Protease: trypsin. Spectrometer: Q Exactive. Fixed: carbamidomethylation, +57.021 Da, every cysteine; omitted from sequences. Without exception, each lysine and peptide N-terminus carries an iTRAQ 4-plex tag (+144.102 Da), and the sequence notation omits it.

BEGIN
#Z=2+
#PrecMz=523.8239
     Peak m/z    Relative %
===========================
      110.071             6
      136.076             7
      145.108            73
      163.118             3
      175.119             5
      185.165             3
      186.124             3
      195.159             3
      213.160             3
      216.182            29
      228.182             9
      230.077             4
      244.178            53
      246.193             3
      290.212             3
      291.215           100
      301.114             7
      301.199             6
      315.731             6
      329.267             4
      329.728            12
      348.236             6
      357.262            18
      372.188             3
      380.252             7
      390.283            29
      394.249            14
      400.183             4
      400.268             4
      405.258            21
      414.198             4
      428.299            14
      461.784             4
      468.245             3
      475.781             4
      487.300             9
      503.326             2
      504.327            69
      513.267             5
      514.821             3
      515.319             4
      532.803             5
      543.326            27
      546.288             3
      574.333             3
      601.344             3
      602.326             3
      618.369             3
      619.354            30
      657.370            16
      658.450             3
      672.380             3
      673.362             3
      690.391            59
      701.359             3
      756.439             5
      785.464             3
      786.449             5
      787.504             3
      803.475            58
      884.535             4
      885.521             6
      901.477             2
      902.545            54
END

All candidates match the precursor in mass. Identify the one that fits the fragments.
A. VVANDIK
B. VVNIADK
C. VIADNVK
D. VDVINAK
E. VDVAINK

VIADNVK (C). For the b and y ions, the match counts are 4 for A, 4 for B, 12 for C, 4 for D and 5 for E.

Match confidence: very strong
Peak labels: 145.11 [intact tag], 216.18 [a1], 230.08 [internal DN], 244.18 [b1], 291.22 [y1], 301.11 [internal ADN], 329.27 [a2], 357.26 [b2], 390.28 [y2], 400.18 [internal ADNV], 414.20 [internal IADN], 428.30 [b3], 487.30 [y3-NH3], 504.33 [y3], 514.82 [parent-H2O^2], 543.33 [b4], 601.34 [y4-H2O], 602.33 [y4-NH3], 619.35 [y4], 657.37 [b5], 672.38 [y5-H2O], 673.36 [y5-NH3], 690.39 [y5], 756.44 [b6], 785.46 [y6-H2O], 786.45 [y6-NH3], 803.48 [y6]